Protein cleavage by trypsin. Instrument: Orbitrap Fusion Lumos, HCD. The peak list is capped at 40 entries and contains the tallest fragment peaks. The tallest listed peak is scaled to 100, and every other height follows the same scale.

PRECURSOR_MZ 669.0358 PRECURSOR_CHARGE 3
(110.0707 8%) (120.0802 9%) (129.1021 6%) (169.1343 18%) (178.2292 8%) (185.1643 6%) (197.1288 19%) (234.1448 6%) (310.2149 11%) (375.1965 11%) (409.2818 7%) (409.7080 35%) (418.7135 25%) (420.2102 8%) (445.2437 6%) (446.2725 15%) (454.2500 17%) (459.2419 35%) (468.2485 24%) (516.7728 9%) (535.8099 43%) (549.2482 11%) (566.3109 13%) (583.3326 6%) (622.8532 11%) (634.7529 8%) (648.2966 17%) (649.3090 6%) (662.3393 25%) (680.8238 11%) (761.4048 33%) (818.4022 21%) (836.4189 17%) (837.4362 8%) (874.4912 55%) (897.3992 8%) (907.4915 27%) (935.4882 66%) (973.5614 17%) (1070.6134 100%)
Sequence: HRWPATSVPVIVIEGESK
Estimated probability: 0.99
Modified residues: none; Chemical formula: C91H145N25O26; Precursor mass error: +3.1 ppm; Explained intensity: 84%; Cleavages seen: 10 of 17; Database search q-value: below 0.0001; Neutral mass: 2004.086 Da; Order not shown by the fragments: H1-T6, G15-E16, S17-K18
Labelled peaks: 1070.61 is y10; 935.49 is b8; 874.49 is y8; 535.81 is y10++; 459.24 is b8-H2O++; 409.71 is b7-H2O++; 761.40 is y7; 907.49 is a8; 662.34 is y6; 418.71 is b7++; 468.25 is b8++; 818.40 is b7-H2O; 197.13 is int(VP); 169.13 is int(VP-CO); 973.56 is y9; 836.42 is b7; 566.31 is b10++; 310.21 is int(PVI); 549.25 is y5; 375.20 is b6++; 622.85 is b11++; 516.77 is b9++; 420.21 is y4; 110.07 is H immonium; 409.28 is int(VPVI); 234.14 is y2; 129.10 is y1-H2O